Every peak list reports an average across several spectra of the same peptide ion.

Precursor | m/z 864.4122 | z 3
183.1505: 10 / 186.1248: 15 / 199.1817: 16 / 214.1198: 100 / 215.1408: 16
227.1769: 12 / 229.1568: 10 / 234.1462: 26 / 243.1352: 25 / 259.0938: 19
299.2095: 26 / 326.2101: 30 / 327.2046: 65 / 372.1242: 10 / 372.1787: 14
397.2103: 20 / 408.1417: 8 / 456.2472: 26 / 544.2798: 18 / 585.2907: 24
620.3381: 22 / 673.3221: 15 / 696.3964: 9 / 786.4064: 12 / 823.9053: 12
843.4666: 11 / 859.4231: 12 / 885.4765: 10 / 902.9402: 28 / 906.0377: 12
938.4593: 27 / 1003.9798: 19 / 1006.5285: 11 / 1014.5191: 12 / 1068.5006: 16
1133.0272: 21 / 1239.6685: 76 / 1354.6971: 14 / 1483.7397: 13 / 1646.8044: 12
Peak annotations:
ion	m/z
y2+ +SK	234.1462
y3+ +Y	397.2103
y4+ +F	544.2798
y5+ +E	673.3221
y6+ +I	786.4064
y7+ +V	885.4765
y8+ +E	1014.5191
y10+ +PK	1239.6685
y10++	620.3381
y11+ +D	1354.6971
y12+ +E	1483.7397
y13+ +Y	1646.8044
y13++	823.9053
y14++ +A	859.4231
y15++ +S	902.9402
y16++ +A	938.4593
y17++ +M	1003.9798
y18++ +E	1068.5006
y19++ +E	1133.0272
b2+ +[+43.0058]-GL	214.1198
b3+ +I	327.2046
b4+ +E	456.2472
b5+ +E	585.2907
a2+	186.1248
a3+	299.2095
internal-LI-CO	199.1817
internal-IE-CO	215.1408
internal-LI	227.1769
internal-IE	243.1352
internal-EE	259.0938
internal-IEE	372.1787
internal-YED	408.1417
internal-PKEVIE	696.3964
Interpretation: [+43.0058]-GLIEEMASAYEDPKEVIEFYSK
Match confidence: almost certain
Other contenders: none
Calculated mass: 2590.2149 Da
Share of listed intensity explained: 89%
Backbone bonds with an ion: 18 of 21
Species: Escherichia coli
Residues the ladder does not order: G1-L2, P13-K14, S21-K22

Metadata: Material from Escherichia coli was analysed. Which fragmentation method? HCD.